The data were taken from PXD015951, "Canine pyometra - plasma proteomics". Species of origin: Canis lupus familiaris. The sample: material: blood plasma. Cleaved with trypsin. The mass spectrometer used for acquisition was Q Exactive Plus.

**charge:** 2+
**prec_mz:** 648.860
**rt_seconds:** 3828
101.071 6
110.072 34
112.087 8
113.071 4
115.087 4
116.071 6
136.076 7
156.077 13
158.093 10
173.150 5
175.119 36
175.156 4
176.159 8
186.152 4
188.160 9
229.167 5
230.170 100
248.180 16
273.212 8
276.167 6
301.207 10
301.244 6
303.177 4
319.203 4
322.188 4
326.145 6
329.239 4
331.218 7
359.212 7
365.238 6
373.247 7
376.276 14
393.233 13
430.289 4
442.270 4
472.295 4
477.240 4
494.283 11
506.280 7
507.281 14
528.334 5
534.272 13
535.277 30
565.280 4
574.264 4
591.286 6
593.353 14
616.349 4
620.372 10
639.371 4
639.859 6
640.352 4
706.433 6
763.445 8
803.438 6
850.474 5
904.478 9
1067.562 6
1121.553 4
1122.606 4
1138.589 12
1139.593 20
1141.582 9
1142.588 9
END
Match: [+229.1629]-YTVIGSSGQR
Match probability: 0.99
Mods: a TMT 6/10/11-plex tag on the N-terminus; Formula: C53[13C]4H94N15[15N]O18; Calculated monoisotopic mass: 1295.7037 Da; Share of listed intensity explained: 45%; Backbone bonds with an ion: 8 of 9; Source protein: Complement C3 (C3, A0A8C0NYP3); Species: Canis lupus; Residues the ladder does not order: S7-G8
Peak labels: 101.07 -> Q immonium | 112.09 -> R-NH3 immonium | 136.08 -> Y immonium | 158.09 -> y(1)-NH3 | 175.12 -> y(1) | 230.17 -> intact tag | 303.18 -> y(2) | 365.24 -> a(1) | 393.23 -> b(1) | 494.28 -> b(2) | 534.27 -> y(5) | 574.26 -> y(6)-NH3 | 591.29 -> y(6) | 593.35 -> b(3) | 639.86 -> prec-H2O++ | 640.35 -> prec-NH3++ | 706.43 -> b(4) | 763.45 -> b(5) | 803.44 -> y(8) | 850.47 -> b(6) | 904.48 -> y(9) | 1122.61 -> b(9)